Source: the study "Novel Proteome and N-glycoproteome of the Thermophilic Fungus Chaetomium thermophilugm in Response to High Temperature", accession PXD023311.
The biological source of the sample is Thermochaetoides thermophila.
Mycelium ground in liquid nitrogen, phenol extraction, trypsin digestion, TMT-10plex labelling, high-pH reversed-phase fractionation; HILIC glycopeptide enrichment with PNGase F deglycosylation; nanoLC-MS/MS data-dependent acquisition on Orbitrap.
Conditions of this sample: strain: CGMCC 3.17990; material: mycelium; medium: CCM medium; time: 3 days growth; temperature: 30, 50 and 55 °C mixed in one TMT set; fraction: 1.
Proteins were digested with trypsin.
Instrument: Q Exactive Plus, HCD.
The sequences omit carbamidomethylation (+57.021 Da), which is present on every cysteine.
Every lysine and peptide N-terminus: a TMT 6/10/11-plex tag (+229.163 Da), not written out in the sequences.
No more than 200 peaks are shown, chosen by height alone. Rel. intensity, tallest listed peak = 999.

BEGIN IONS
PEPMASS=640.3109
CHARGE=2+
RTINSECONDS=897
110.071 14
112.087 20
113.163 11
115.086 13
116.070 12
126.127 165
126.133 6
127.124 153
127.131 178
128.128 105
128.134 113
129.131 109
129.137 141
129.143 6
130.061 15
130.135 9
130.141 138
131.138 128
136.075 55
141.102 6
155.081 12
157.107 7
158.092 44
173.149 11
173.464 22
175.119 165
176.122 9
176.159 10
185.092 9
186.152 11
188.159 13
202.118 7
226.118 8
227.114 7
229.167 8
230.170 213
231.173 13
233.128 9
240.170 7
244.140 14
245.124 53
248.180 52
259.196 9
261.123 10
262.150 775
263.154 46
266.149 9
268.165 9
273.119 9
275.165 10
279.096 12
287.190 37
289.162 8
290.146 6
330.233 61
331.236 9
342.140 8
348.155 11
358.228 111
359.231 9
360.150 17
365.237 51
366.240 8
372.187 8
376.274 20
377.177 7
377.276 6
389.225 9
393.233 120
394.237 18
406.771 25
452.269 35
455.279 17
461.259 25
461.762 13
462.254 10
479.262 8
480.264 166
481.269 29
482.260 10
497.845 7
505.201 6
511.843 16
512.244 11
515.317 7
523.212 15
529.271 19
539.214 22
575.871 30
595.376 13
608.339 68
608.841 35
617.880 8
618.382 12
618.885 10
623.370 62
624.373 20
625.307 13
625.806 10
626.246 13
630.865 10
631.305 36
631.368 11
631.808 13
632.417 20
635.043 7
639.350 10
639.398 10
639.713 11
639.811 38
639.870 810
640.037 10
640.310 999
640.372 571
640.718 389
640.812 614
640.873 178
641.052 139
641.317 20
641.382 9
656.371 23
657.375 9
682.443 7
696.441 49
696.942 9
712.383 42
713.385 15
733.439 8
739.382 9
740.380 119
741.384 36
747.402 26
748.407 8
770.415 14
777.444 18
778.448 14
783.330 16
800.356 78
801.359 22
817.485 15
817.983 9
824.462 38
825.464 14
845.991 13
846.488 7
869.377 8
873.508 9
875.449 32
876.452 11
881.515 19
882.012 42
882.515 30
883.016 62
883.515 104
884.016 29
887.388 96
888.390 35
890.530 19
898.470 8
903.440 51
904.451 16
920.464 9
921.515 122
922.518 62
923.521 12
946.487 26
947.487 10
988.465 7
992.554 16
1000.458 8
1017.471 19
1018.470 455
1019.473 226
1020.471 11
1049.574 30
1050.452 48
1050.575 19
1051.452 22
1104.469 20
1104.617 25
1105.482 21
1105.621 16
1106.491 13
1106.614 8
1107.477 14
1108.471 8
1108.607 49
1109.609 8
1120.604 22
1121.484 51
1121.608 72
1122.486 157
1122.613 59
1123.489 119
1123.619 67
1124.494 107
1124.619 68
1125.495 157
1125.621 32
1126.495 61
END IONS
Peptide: YSPYYDSR (near certain, 99%)
Mods: only the fixed ones
Molecular formula: C56[13C]4H83N12[15N]O18
Precursor error: -0.9 ppm
Explained intensity: 53%
Cleavages seen: 6 of 7
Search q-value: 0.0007
From protein: Peroxin-7 (CTHT_0033090, G0S5I6)
Taxon: Chaetomium thermophilum
Order taken from the database: P3-Y4
Assignments:
640.310	parent(2+)
262.150	y2
640.812	parent(2+) iso1
1018.470	b6
1019.473	b6 iso1
230.170	whole tag
127.131	tag reporter
480.264	b2
175.119	y1
126.127	tag reporter
127.124	tag reporter
129.137	tag reporter
130.141	tag reporter
131.138	tag reporter
393.233	b1
740.380	b4
128.134	tag reporter
129.131	tag reporter
128.128	tag reporter
887.388	y7
800.356	y6
136.075	immonium Y
245.124	y2-17
903.440	b5
365.237	a1
263.154	y2 iso1
158.092	y1-17
712.383	a4
741.384	b4 iso1
631.305	parent-18(2+)
888.390	y7 iso1
452.269	a2
875.449	a5
481.269	b2 iso1
801.359	y6 iso1
539.214	int PYYD
641.317	parent(2+) iso2
112.087	immonium R-17
394.237	b1 iso1
360.150	y3-17
783.330	y6-17
904.451	b5 iso1
713.385	a4 iso1
523.212	y4-17
244.140	y2-18
231.173	whole tag iso1
626.246	int PYYDS
631.808	parent-18(2+) iso1
279.096	int YD
876.452	a5 iso1
348.155	int SPY
1020.471	b6 iso2
261.123	int PY
462.254	b2-18
233.128	int PY-28
130.135	tag reporter
176.122	y1 iso1
185.092	int SP
1000.458	b6-18
869.377	y7-18
366.240	a1 iso1
377.177	y3
157.107	y1-18
129.143	tag reporter
126.133	tag reporter
Probable co-eluting peptide: GAPPAPGLVDR (2+), giving y2 290.146, b2 358.228, b3 455.279, b5 623.370, y6 656.371, b7 777.444, y8 824.462, b8 890.530, y9 921.515, y10 992.554, b10 1104.617